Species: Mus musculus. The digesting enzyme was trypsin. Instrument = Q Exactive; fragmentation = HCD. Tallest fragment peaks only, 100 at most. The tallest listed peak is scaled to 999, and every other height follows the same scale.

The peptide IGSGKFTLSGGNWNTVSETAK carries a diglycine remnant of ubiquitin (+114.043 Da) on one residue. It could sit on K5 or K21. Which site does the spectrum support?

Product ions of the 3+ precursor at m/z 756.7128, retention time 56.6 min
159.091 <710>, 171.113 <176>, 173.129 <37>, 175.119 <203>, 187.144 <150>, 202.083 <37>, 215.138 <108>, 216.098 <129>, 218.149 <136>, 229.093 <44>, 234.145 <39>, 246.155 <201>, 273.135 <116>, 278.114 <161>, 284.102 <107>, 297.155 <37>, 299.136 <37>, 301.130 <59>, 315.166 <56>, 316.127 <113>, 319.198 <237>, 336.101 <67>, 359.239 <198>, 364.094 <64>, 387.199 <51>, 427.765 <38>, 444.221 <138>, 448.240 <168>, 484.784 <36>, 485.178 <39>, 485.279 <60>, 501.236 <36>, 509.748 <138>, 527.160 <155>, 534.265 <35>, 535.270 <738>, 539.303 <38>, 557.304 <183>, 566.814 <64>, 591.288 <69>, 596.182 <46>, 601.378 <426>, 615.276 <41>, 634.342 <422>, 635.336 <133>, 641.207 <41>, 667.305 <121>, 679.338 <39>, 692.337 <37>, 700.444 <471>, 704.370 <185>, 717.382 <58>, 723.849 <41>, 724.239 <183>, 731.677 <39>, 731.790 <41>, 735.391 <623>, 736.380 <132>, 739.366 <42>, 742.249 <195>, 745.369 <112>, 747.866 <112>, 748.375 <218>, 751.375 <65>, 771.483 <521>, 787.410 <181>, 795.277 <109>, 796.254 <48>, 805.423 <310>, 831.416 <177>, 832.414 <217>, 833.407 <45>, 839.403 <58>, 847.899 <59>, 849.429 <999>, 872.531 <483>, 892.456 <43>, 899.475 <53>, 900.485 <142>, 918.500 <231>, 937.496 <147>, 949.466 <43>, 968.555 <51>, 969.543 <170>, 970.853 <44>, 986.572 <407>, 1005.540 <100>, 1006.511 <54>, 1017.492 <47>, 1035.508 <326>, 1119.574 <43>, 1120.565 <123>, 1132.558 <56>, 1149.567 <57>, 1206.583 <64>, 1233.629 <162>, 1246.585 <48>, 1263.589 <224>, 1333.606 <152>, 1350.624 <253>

The ions y5 at 535.270, y6 at 634.342 and y7 at 735.391 fit K5 and not K21. IGSGK[GG]FTLSGGNWNTVSETAK, modified at K5.

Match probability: 0.99
Identified fragments: imm. W 159.091; b2 171.113; int(TL-28) 187.144; int(GSG) 202.083; int(TL) 215.138; int(NT) 216.098; y2 218.149; int(GGN) 229.093; int(NW-28) 273.135; b4-18 297.155; int(NW) 301.130; b4 315.166; int(SGGN) 316.127; y3 319.198; int(SGK[GG]) 387.199; int(GSGK[GG]) 444.221; y4 448.240; y9-17(2+) 509.748; int(SGK[GG]F) 534.265; y5 535.270; b5-18 539.303; b5 557.304; y6 634.342; y13-17(2+) 667.305; b6 704.370; y7-18 717.382; y14-17(2+) 723.849; y7 735.391; b7-18 787.410; b7 805.423; y8-18 831.416; y8-17 832.414; y16-17(2+) 847.899; y8 849.429; b8-18 900.485; b8 918.500; b9 1005.540; y9-18 1017.492; y9 1035.508; b11 1119.574; y10 1149.567; y11 1206.583; b12 1233.629; y12-17 1246.585; y12 1263.589; y13-17 1333.606; y13 1350.624